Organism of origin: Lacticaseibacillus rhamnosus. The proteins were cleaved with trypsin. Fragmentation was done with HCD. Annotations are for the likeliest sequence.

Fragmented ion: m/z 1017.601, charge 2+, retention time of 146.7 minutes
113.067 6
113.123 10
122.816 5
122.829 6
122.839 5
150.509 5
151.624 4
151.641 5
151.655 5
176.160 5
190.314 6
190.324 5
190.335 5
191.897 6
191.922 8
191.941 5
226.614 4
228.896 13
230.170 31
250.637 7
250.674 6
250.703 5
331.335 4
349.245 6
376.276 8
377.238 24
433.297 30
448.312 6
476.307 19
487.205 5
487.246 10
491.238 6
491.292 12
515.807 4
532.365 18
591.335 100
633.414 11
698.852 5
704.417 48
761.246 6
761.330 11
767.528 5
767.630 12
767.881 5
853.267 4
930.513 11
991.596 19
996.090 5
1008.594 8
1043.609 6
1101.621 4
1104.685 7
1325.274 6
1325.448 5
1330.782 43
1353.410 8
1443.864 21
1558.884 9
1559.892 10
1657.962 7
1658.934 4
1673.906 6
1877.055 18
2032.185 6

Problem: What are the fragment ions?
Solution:
whole tag 230.17
a1 349.25
y1 376.28
b1 377.24
y2 433.30
a2 448.31
b2 476.31
y3 532.37
b3 591.34
y4 633.41
b4 704.42
b6 930.51
y8 991.60
parent-18^2 1008.59
b7 1043.61
y9 1104.69
y11 1330.78
y12 1443.86
y13 1558.88
y13+i 1559.89
y14 1657.96
b14 1658.93

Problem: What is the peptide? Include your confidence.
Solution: {"(+229.16)-FVDLPEIGTSLTVGK(+229.16)": "99%"}

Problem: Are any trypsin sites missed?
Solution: No site was missed.